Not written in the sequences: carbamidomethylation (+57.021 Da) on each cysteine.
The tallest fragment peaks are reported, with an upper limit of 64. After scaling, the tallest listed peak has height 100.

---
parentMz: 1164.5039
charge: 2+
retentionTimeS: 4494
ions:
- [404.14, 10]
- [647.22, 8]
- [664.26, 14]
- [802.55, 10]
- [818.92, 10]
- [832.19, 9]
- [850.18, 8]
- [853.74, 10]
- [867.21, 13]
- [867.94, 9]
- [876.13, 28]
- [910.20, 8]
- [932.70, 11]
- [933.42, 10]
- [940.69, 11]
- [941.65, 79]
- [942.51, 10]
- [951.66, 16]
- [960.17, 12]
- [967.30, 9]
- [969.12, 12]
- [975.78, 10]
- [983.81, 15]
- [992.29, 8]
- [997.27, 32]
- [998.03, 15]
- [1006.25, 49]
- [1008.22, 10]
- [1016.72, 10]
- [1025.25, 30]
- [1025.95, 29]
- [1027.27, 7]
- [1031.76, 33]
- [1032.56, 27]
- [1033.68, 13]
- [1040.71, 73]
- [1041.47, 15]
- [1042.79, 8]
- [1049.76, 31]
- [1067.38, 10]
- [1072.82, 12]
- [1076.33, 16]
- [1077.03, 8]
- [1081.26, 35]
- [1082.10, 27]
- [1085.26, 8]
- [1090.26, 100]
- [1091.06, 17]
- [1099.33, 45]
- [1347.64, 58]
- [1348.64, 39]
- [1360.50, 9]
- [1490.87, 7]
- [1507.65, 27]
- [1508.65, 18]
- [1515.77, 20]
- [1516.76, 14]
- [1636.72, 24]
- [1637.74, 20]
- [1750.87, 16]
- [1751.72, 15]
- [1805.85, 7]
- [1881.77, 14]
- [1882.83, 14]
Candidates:
- FIYNLEDHEWCENMESVL (prob. 90%)
Modifications: only the fixed ones | Theoretical neutral mass: 2326.9875 Da | Error: +2.5 ppm | Intensity explained: 41% | Cleavages seen: 9 of 17 | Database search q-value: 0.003 | Measured neutral mass: 2326.993 Da
Peak labels:
818.92  b12++
876.13  b13++
941.65  b14++
1006.25  b15++
1032.56  b8
1033.68  b8 iso1
1049.76  b16++
1099.33  b17++
1347.64  b10
1348.64  b10 iso1
1507.65  b11
1508.65  b11 iso1
1636.72  b12
1637.74  b12 iso1
1750.87  b13
1751.72  b13 iso1
1881.77  b14
1882.83  b14 iso1

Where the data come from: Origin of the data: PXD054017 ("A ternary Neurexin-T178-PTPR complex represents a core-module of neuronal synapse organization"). Organisms in this study: Mus musculus and Rattus norvegicus. Experimental condition: material: brain membrane fraction; treatment: affinity purification with anti-NRX1-3; method: Orbitrap Elite, CID top10. The peptides result from digestion with trypsin. Fragmentation was carried out by CID. The fragment scans are low resolution (about ±0.5 m/z).